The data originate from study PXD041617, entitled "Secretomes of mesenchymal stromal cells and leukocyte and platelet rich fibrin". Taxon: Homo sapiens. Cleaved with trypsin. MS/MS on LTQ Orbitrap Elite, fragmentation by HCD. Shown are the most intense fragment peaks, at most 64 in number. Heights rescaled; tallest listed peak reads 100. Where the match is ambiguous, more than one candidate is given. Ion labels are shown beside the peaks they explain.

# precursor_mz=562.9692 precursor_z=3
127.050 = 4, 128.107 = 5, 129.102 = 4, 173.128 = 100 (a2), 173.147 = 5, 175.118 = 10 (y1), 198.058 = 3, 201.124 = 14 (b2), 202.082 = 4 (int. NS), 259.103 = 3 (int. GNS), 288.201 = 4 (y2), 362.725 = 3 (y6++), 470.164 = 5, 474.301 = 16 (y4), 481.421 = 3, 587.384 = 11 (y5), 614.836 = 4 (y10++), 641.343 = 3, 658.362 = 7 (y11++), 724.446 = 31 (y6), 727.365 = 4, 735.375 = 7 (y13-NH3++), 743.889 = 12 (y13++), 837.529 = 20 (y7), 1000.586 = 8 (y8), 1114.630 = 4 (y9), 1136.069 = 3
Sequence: TVGNSNNYLHLSVLR
Confidence: near certain, 99%
Elemental formula: C73H119N23O23; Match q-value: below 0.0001; Protein: Complement C3 (C3, P01024); Neutral mass: 1685.886 Da; Residues the ladder does not order: T1-V2, G3-N4, S12-V13